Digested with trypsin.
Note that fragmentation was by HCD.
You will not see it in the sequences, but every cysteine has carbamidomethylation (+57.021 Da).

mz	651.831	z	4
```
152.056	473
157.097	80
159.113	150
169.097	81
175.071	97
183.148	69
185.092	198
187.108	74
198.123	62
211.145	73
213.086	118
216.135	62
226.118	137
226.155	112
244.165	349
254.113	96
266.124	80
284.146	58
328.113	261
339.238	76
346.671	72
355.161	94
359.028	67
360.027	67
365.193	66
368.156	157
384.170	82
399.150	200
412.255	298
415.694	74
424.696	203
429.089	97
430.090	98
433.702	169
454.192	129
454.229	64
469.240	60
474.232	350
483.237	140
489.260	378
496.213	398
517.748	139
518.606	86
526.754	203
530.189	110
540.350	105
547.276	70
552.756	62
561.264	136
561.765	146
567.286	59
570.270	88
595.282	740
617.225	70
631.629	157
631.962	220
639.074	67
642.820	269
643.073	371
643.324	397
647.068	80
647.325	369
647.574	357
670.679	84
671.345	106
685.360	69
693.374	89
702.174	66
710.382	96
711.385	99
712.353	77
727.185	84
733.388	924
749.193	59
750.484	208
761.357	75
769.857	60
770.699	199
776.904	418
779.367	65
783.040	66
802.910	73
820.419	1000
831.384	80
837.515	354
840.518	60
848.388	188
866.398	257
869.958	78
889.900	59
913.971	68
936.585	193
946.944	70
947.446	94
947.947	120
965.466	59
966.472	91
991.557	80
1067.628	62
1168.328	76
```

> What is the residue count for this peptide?
Peptide length = 25 residues.

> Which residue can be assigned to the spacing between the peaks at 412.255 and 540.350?
The observed gap, 128.095, agrees with the residue mass of lysine (K), 128.095.

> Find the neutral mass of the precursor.
Neutral mass = 4 × (m/z − 1.00728) = 2603.295 Da.

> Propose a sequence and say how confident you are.
TEHQVPSSVSSPDDAMVSPLKPAPK
Conf.: very high, 99%

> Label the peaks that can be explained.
{"int. PS-CO": 157.097, "int. SV-CO": 159.113, "int. PA": 169.097, "int. SS": 175.071, "int. PL-CO": 183.148, "int. PS": 185.092, "int. SV": 187.108, "int. PL": 211.145, "b2-H2O": 213.086, "y2-H2O": 226.155, "y2": 244.165, "int. HQ": 266.124, "int. PDD": 328.113, "int. PLK": 339.238, "b6++": 346.671, "int. HQV": 365.193, "b3": 368.156, "int. PDDA": 399.150, "y4": 412.255, "b8-H2O++": 424.696, "b8++": 433.702, "b9-H2O++": 474.232, "b9++": 483.237, "y14+++": 489.260, "b4": 496.213, "b10-H2O++": 517.748, "b10++": 526.754, "int. PDDAM": 530.189, "y5": 540.350, "y16+++": 547.276, "b11-H2O++": 561.264, "b11-H2O++ isotope": 561.765, "a5": 567.286, "b11++": 570.270, "b5": 595.282, "precursor-H2O++++": 647.325, "precursor-NH3++++": 647.574, "y20+++": 670.679, "y14++": 733.388, "y7": 750.484, "b7-H2O": 761.357, "y15++": 776.904, "b7": 779.367, "y16++": 820.419, "y8": 837.515, "b8-H2O": 848.388, "b8": 866.398, "y17++": 869.958, "y9": 936.585, "b9": 965.466, "y10": 1067.628}

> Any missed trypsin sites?
No missed sites.

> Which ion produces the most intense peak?
m/z 820.419 represents y16++, namely the last 16 residues (SSPDDAMVSPLKPAPK), charge 2+.

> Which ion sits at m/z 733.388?
The peak at m/z 733.388 is the ion y14++, which here means the last 14 residues (PDDAMVSPLKPAPK), charge 2+.

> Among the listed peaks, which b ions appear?
b3, b4, b5, b6, b7, b8, b9, b10 and b11.